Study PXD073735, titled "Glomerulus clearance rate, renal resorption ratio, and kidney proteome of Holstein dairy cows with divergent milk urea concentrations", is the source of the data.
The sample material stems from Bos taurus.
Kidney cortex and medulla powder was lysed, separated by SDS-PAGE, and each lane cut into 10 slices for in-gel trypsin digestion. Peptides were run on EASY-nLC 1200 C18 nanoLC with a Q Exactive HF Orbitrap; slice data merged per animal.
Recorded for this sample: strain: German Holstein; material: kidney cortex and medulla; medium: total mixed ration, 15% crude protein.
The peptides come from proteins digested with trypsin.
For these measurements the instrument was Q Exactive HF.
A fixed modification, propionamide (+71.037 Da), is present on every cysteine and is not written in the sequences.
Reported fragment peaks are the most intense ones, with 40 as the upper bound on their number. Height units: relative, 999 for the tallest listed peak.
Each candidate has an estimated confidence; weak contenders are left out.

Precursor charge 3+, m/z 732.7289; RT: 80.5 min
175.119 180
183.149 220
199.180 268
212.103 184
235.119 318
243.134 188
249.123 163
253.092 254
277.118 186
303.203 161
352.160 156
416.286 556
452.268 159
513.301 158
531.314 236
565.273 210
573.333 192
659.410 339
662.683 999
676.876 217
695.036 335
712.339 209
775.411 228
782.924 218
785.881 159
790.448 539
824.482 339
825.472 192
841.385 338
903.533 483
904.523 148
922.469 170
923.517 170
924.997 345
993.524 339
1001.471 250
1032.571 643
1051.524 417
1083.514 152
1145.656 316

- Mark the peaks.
  * 303.203 = y3 +GVK
* 416.286 = y4 +L
* 531.314 = y5 +D
* 659.410 = y6 +K
* 790.448 = y7 +M
* 903.533 = y8 +L
* 452.268 = y8^2
* 1032.571 = y9 +E
* 1145.656 = y10 +I
* 573.333 = y10^2
* 924.997 = y16^2
* 993.524 = y17^2 +H
* 662.683 = y17^3
* 695.036 = y18^3 +P
* 775.411 = b7
* 922.469 = b8 +F
* 1051.524 = b9 +E
* 513.301 = y5-H2O
* 183.149 = a2
* 235.119 = int(PH)
* 243.134 = int(EI)
* 249.123 = int(FE-CO)
* 253.092 = int(HD)
* 277.118 = int(FE)
* 352.160 = int(HDV)

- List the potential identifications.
  LPHDVVNFEIELMKDLGVK - 99%